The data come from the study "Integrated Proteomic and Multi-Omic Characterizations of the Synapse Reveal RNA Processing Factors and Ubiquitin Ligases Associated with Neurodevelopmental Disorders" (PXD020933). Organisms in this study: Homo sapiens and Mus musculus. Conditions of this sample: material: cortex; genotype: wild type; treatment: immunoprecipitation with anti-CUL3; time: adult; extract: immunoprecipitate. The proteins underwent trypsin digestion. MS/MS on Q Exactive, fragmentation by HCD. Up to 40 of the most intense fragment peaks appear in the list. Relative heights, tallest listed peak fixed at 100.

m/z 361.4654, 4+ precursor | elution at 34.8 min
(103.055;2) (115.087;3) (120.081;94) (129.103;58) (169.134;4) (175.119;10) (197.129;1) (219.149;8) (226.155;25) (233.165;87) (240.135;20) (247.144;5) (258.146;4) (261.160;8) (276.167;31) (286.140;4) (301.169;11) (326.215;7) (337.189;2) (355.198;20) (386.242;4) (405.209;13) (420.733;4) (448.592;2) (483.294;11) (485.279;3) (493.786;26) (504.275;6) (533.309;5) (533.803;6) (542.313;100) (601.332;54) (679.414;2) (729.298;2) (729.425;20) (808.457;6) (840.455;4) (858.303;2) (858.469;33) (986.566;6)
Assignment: VFIPKEKPVETR [0.99]
Modified residues: none; Formula: C67H111N17O18; Calculated monoisotopic mass: 1441.8293 Da; Bonds covered: 11 of 11; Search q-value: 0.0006; From protein: Tropomodulin-2 (Tmod2, Q9JKK7); Position in protein: 97-108; Observed mass: 1441.832 Da; Order taken from the database: none
Fragment annotation: 120.081 is immonium F | 169.134 is internal-PV-CO | 175.119 is y(1) | 197.129 is internal-PV | 219.149 is a(2) | 226.155 is internal-PK | 233.165 is internal-FI-CO | 240.135 is internal-KE-H2O | 247.144 is b(2) | 258.146 is internal-KE | 261.160 is internal-FI | 276.167 is y(2) | 301.169 is y(5)++ | 337.189 is internal-PKE-H2O | 355.198 is internal-PKE | 386.242 is internal-KEK | 405.209 is y(3) | 420.733 is y(7)-H2O++ | 448.592 is y(11)+++ | 483.294 is internal-PKEK | 493.786 is y(8)++ | 504.275 is y(4) | 533.309 is y(9)-H2O++ | 533.803 is y(9)-NH3++ | 542.313 is y(9)++ | 601.332 is y(5) | 679.414 is internal-PKEKPV | 729.425 is y(6) | 840.455 is y(7)-H2O | 858.469 is y(7) | 986.566 is y(8)